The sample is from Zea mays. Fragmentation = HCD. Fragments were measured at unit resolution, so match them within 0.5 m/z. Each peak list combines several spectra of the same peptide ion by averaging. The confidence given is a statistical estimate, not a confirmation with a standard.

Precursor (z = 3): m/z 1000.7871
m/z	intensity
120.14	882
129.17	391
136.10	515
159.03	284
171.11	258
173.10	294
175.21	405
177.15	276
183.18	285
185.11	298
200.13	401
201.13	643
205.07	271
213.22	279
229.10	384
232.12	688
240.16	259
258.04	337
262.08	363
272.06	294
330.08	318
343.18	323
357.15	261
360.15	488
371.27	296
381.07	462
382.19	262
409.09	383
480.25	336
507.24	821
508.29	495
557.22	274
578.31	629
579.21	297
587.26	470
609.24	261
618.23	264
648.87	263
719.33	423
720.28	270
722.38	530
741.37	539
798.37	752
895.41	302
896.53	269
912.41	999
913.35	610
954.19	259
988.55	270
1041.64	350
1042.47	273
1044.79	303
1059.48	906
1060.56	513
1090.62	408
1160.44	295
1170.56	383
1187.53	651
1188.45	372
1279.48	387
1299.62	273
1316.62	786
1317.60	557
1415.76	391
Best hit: GFGFVTMSSAEEAEAAVEQFNGYAFQGR
Confidence in the match: near certain, 99%
Modifications: none
Chemical formula: C133H190N34O44S
Theoretical neutral mass: 2999.3396 Da
Matched intensity: 55%
Identified fragments:
120.14	882	immonium F
129.17	391	none
136.10	515	immonium Y
159.03	284	none
171.11	258	none
173.10	294	none
175.21	405	y1
177.15	276	a2
183.18	285	none
185.11	298	none
200.13	401	none
201.13	643	none
205.07	271	b2
213.22	279	none
229.10	384	none
232.12	688	y2
240.16	259	none
258.04	337	none
262.08	363	b3
272.06	294	none
330.08	318	none
343.18	323	none
357.15	261	none
360.15	488	y3
371.27	296	y6^2
381.07	462	none
382.19	262	none
409.09	383	b4
480.25	336	none
507.24	821	y4
508.29	495	none
557.22	274	none
578.31	629	y5
579.21	297	y5 13C
587.26	470	none
609.24	261	b6
618.23	264	none
648.87	263	none
719.33	423	none
720.28	270	none
722.38	530	b14^2
741.37	539	y6
798.37	752	y7
895.41	302	none
896.53	269	none
912.41	999	y8
913.35	610	y8 13C
954.19	259	none
988.55	270	none
1041.64	350	none
1042.47	273	none
1044.79	303	b20^2
1059.48	906	y9
1060.56	513	y9 13C
1090.62	408	none
1160.44	295	none
1170.56	383	none
1187.53	651	y10
1188.45	372	y10 13C
1279.48	387	none
1299.62	273	y11-NH3
1316.62	786	y11
1317.60	557	y11 13C
1415.76	391	y12